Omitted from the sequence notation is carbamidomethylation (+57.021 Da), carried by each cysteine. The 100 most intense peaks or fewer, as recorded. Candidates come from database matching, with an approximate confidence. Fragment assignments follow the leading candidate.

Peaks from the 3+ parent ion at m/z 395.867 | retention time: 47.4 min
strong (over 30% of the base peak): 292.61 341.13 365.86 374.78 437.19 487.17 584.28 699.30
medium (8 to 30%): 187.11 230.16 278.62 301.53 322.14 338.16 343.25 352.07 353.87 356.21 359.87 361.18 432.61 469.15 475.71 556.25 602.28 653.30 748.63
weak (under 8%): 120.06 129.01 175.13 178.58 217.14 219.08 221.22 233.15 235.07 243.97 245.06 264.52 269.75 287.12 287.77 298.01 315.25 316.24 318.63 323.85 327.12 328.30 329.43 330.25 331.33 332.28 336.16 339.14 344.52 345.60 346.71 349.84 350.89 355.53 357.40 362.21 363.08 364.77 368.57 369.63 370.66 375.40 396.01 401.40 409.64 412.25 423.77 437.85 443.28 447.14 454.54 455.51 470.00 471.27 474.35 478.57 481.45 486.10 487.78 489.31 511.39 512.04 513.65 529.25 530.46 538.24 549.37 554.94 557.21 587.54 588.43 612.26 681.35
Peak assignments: y1 at 175.13; y2 at 322.14; y3 at 437.19; y4 at 584.28; y5 at 699.30; b2 at 230.16; b3 at 287.12; b5 at 487.17; b6 at 602.28; b6^2 at 301.53; b8^2 at 432.61; y5-18^2 at 341.13; b4-18 at 356.21; y4^2 or b6-18^2 at 292.61; Imm-F at 120.06; b4-18+i at 357.40
Call: KTGSIS[Formyl]FDFR, probability 90%
Calculated monoisotopic mass: 1184.5826 Da
Matched intensity: 50%
Stretches of unproven order: K1-T2, S4-I5

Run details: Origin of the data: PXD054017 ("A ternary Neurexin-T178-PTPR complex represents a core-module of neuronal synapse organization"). The study covers Mus musculus and Rattus norvegicus. Sample conditions: material: brain membrane fraction; treatment: affinity purification with anti-NRX1A; method: Orbitrap Elite, CID top10. Proteins were proteolysed with trypsin. These are CID spectra. Fragment masses are of low resolution, good to about 0.5 m/z.